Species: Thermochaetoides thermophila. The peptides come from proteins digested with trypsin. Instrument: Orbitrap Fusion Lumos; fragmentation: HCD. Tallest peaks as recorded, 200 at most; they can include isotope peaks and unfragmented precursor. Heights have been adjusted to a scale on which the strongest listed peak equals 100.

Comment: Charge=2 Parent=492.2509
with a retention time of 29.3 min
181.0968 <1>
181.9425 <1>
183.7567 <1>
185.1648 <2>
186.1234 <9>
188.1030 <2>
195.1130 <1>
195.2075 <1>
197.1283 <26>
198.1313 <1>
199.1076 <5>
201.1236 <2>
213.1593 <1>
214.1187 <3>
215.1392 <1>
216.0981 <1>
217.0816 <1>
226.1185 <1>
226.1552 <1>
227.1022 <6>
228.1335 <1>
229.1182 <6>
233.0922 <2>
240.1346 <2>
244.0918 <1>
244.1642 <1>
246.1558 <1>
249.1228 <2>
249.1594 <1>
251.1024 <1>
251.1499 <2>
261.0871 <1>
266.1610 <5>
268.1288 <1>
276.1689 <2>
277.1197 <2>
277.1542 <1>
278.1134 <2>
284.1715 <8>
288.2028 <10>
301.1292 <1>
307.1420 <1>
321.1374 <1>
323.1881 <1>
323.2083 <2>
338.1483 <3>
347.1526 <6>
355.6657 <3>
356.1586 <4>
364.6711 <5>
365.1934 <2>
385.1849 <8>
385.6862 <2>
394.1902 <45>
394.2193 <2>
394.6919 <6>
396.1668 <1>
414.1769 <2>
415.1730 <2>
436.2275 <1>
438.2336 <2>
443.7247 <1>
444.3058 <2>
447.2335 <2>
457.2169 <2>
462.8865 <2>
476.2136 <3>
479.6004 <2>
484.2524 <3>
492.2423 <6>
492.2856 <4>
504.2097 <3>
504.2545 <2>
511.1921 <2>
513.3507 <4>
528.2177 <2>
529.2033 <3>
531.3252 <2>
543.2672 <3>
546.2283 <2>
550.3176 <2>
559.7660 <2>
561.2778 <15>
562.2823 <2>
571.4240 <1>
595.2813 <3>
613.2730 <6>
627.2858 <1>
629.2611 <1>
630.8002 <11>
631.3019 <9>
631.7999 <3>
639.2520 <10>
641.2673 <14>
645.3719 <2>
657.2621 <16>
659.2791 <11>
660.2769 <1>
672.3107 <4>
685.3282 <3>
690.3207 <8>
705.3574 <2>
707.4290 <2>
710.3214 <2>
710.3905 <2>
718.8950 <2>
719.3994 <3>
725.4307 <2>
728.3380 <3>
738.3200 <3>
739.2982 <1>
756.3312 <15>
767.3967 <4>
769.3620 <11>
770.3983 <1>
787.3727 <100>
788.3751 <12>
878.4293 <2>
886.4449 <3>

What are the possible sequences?
PVPEGGYHK
Confidence in the match: 99%
Not ruled out: none close

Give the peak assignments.
b2 = 197.1283 | b2 13C = 198.1313 | internal PE-CO = 199.1076 | internal PE = 227.1022 | internal EGG = 244.0918 | y2-H2O = 266.1610 | b3-H2O = 276.1689 | internal GGY = 278.1134 | y2 = 284.1715 | internal YH = 301.1292 | y7-H2O 2+ = 385.1849 | y7-H2O 2+ 13C = 385.6862 | y7 2+ = 394.1902 | y7 2+ 13C = 394.6919 | internal GGYH = 415.1730 | y8 2+ = 443.7247 | y3 = 447.2335 | internal PEGGY = 504.2097 | y4 = 504.2545 | y5 = 561.2778 | y5 13C = 562.2823 | internal PEGGYH = 641.2673 | y6-H2O = 672.3107 | y6 = 690.3207 | y7-H2O = 769.3620 | y7 = 787.3727 | y7 13C = 788.3751 | y8 = 886.4449